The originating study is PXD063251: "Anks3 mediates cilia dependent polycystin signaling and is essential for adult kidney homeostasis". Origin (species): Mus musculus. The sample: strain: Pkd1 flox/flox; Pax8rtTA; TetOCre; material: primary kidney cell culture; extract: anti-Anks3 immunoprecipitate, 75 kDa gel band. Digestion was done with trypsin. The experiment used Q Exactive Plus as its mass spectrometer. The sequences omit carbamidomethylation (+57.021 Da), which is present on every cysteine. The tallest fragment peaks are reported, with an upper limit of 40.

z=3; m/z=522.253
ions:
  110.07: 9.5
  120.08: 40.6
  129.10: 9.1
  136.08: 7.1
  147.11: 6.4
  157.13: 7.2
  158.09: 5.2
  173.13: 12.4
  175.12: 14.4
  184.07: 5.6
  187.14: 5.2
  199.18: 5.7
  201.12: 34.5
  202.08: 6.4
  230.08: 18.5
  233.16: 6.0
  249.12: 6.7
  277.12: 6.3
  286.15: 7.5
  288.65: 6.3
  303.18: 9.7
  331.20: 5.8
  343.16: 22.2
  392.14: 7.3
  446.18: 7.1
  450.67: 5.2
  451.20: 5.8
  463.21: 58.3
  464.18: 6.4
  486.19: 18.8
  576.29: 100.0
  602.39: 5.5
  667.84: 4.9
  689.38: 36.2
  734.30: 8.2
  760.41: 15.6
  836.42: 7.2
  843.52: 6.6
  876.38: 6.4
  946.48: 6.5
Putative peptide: NDIFEDAAILCQR (confidence 99%)
Modified residues: only the fixed ones | Chemical formula: C66H105N19O23S | Source protein: Exocyst complex component 5 (Exoc5, Q3TPX4) | Location: 244-256 | Precursor neutral mass: 1563.737 Da | Order not fixed by the main ion series: N1-D2, F4-E5
What each peak is: {"y1": 175.12, "y2": 303.18, "y3": 463.21, "y4": 576.29, "y4^2+": 288.65, "y5": 689.38, "y6": 760.41, "y8": 946.48, "b2": 230.08, "b3": 343.16, "b6": 734.30, "b8": 876.38, "y1-17": 158.09, "y2-17": 286.15, "y3-17": 446.18, "a2": 202.08, "internal FE-28": 249.12, "internal FE": 277.12, "internal FED": 392.14, "imm. F": 120.08}